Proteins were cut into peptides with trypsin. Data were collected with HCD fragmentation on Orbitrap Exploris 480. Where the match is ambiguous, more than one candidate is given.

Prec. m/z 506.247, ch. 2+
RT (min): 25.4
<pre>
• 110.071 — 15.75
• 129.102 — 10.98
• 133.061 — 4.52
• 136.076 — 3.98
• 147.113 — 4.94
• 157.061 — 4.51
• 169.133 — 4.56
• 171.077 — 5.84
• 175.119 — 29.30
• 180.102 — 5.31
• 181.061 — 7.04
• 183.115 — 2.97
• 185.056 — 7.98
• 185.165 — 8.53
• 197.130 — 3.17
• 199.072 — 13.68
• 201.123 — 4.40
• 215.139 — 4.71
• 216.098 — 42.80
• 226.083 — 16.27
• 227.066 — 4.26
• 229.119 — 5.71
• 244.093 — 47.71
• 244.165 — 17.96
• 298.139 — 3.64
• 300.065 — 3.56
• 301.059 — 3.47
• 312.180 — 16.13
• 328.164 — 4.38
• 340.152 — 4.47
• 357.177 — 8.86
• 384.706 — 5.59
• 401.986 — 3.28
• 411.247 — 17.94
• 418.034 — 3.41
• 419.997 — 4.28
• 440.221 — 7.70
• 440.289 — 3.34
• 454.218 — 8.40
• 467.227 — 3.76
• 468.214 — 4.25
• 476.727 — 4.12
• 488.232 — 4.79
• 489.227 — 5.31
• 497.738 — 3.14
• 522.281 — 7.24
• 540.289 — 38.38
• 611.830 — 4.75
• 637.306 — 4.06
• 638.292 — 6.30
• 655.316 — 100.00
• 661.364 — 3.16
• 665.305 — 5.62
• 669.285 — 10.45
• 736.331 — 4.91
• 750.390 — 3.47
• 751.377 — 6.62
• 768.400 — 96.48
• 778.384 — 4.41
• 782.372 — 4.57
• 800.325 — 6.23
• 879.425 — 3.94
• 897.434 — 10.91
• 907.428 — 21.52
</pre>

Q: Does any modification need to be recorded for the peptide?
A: No, none to report.

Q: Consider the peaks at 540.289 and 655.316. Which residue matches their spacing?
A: The observed gap, 115.027, agrees with the residue mass of aspartate (D), 115.027.

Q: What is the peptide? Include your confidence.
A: {"NELDEVHR": "99%"}

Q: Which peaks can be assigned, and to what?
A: 175.119 y1 | 312.180 y2 | 411.247 y3 | 540.289 y4 | 655.316 y5 | 328.164 y5++ | 768.400 y6 | 384.706 y6++ | 244.093 b2 | 357.177 b3 | 522.281 y4-H2O | 637.306 y5-H2O | 638.292 y5-NH3 | 750.390 y6-H2O | 751.377 y6-NH3 | 879.425 y7-H2O | 440.221 y7-H2O++ | 226.083 b2-H2O | 227.066 b2-NH3 | 340.152 b3-NH3 | 216.098 a2 | 497.738 prec-NH3++ | 201.123 int(LD-CO) | 229.119 int(LD) | 110.071 H immonium

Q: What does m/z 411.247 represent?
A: What appears at m/z 411.247 is y3, namely the last 3 residues (VHR), charge 1+.

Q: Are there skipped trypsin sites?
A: No.

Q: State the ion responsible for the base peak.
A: m/z 655.316 is identified as y5, representing the last 5 residues (DEVHR), charge 1+.

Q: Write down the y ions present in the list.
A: y1, y2, y3, y4, y5 and y6.